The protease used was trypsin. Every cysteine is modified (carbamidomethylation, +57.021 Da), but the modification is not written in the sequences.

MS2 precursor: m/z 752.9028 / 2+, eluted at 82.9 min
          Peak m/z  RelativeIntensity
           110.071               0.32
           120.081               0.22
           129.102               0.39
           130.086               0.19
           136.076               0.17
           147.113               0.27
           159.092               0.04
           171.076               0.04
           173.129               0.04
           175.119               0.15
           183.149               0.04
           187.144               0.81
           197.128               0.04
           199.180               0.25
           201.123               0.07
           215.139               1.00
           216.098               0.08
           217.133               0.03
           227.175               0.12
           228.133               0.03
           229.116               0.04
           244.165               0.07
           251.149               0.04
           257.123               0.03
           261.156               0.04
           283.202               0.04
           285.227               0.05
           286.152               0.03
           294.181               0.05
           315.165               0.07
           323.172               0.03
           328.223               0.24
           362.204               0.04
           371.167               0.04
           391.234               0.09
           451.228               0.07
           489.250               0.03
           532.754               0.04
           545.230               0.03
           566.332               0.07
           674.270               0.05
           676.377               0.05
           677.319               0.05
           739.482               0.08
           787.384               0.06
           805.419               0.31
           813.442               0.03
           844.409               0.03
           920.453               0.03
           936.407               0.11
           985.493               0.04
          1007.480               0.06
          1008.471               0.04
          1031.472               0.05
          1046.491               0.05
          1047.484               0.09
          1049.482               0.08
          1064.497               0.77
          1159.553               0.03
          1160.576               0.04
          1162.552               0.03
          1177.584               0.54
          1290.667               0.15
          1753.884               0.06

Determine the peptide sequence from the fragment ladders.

Since the precursor at m/z 752.9028 has charge 2+, its neutral mass is 1503.791 Da.

y ions: C-terminus first, starting mass water plus a proton (19.018):
y1 147.113: +128.095 = K
y2 294.181: +147.068 = F
y3 391.234: +97.053 = P
y5 676.377: +285.143 = a gap (could be E + R, or V + W, in either order)
y6 805.419: +129.042 = E
y7 920.453: +115.034 = D
y8 1007.480: +87.027 = S
y9 1064.497: +57.017 = G
y10 1177.584: +113.087 = L/I
y11 1290.667: +113.083 = L/I
Delta (MH+ - last y): 214.13 = a gap (could be L/I + T, in either order)

b series, N-terminal end first, starting from the mass of a proton (1.007):
b2 215.139: +214.132 = a gap (could be L/I + T, in either order)
b3 328.223: +113.084 = L/I

That gives (214.132 Da)LLGSDE(285.143 Da)PFK; these steps do not settle the rest. I and L are not distinguished.

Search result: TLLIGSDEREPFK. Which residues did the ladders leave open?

TL accounts for the 214.132 gap (calc. 214.132).
RE accounts for the 285.143 gap (calc. 285.144).
Whole peptide: calculated 1503.793 Da, measured 1503.791.

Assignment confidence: very strong
Identified fragments: immonium F 120.081, y1-H2O 129.102, y1-NH3 130.086, y1 147.113, a2 187.144, b2-H2O 197.128, internal LL-CO 199.180, b2 215.139, internal LL 227.175, internal ER 286.152, y2 294.181, b3 328.223, y3 391.234, y9(2+) 532.754, y5 676.377, y6 805.419, y7 920.453, y8 1007.480, y9-H2O 1046.491, y9 1064.497, y10 1177.584, y11 1290.667